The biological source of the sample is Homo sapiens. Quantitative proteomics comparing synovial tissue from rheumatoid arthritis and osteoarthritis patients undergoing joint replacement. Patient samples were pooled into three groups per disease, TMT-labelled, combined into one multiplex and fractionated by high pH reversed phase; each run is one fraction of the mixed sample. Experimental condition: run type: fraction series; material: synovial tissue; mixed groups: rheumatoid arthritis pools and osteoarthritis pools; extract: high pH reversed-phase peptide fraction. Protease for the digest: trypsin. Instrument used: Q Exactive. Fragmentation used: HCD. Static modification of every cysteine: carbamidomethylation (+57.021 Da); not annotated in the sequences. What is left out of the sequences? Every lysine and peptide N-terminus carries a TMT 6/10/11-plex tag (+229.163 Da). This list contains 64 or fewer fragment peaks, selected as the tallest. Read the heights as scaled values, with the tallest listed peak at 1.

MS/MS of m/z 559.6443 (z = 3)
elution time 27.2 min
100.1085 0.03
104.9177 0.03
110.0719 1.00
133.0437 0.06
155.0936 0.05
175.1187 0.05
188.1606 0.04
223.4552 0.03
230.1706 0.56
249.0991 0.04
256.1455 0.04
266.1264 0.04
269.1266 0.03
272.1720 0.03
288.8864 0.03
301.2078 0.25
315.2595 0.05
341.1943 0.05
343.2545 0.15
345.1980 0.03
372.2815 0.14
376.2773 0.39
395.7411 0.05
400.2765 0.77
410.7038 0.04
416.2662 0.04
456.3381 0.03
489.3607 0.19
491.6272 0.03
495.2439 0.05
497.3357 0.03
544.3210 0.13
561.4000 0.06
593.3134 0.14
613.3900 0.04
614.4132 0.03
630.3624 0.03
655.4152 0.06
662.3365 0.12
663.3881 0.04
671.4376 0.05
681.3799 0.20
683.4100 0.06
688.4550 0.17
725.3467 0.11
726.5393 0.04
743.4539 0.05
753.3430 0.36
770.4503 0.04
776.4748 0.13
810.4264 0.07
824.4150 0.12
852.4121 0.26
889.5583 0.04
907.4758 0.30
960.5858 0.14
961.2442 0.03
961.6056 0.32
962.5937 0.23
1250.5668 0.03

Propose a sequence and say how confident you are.
DFTCVHQALK
Confidence in the match: 98%

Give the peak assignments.
110.0719 imm. H; 133.0437 imm. C(cam); 230.1706 intact tag; 345.1980 b1; 376.2773 y1; 489.3607 y2; 495.2439 b6^2; 593.3134 b3; 688.4550 y4; 725.3467 a4; 753.3430 b4; 824.4150 a5; 852.4121 b5

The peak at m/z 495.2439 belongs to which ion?
m/z 495.2439 = b6^2; the first 6 residues (DFTCVH), charge 2+.